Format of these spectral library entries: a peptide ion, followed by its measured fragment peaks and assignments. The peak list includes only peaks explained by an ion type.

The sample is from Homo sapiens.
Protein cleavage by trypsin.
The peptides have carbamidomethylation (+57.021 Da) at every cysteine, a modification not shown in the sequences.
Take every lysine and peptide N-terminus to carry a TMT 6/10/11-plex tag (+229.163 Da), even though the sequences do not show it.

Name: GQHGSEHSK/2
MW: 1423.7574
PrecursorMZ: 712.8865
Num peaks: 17
110.071 9 imm H
230.169 100 tag ion
287.191 14 b1
376.277 29 y1
387.255 30 a2
415.252 49 b2
463.309 42 y2
524.314 30 a3
552.313 30 b3
582.362 7 y3-H2O
600.362 38 y3
609.333 10 b4
729.408 8 y4
825.405 24 b6
873.459 40 y6
962.460 15 b7
1010.524 14 y7
Probability correct: 99%

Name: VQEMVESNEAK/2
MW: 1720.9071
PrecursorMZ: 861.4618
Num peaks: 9
230.171 100 tag ion
301.246 40 a1
329.240 36 b1
376.277 23 y1
447.315 24 y2
586.339 25 b3
717.377 44 b4
777.435 20 y5
906.483 12 y6
Probability correct: 99%

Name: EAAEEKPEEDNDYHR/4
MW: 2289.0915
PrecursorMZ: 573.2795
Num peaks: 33
102.055 27 imm E
110.072 23 imm H
136.076 11 imm Y
175.119 29 y1
199.108 13 PE-CO internal
227.103 13 PE internal
230.170 100 tag ion
295.150 4 y2-NH3
301.129 4 YH internal
312.177 15 y2
331.220 5 a1
356.145 3 PEE internal
359.213 16 b1
402.255 4 a2
430.249 31 b2
455.317 3 KP internal
473.293 5 a3
475.241 29 y3
487.309 10 EK internal
501.286 32 b3
549.812 3 b6-H2O++
590.268 8 y4
602.334 4 a4
630.329 30 b4
687.283 4 y5-NH3
704.313 15 y5
759.373 11 b5
819.340 8 y6
930.366 3 y7-H2O
948.377 5 y7
1088.633 13 a6
1116.630 24 b6
1174.471 5 y9
Probability correct: 99%

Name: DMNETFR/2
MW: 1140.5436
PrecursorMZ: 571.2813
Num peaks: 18
102.056 10 imm E
112.087 7 imm R-NH3
120.081 90 imm F
158.092 38 y1-NH3
175.119 100 y1
230.170 66 tag ion
305.161 11 y2-NH3
345.199 38 b1
423.236 39 y3
476.239 28 b2
562.287 12 a3
590.280 52 b3
666.323 6 y5
691.328 29 a4
719.329 50 b4
792.373 12 a5
797.363 61 y6
820.372 20 b5
Probability correct: 98%

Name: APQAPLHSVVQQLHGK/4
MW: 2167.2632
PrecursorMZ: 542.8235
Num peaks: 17
101.071 4 imm Q
110.071 100 imm H
226.117 4 PQ internal
228.134 6 VQ internal
230.171 24 tag ion
285.682 7 y3++
301.208 17 b1
376.278 6 y1
415.289 6 y2-H2O
433.297 56 y2
516.292 5 b8++
526.319 23 b3
569.358 13 y8++
570.356 41 y3
597.354 35 b4
683.445 7 y4
807.485 14 b6
Probability correct: 99%

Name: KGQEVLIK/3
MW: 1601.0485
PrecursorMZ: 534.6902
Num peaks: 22
186.087 2 GQ internal
230.170 68 tag ion
294.218 5 b1++
315.129 3 GQE internal
322.728 5 b2++
376.276 59 y1
386.758 18 b3++
489.360 42 y2
587.433 6 b1
602.444 39 y3
701.512 21 y4
772.513 5 b3
812.541 2 y5-H2O
830.556 10 y5
873.556 55 a4
901.551 100 b4
972.624 32 a5
1000.620 69 b5
1015.633 15 y7
1085.707 12 a6
1113.704 59 b6
1226.787 15 b7
Probability correct: 99%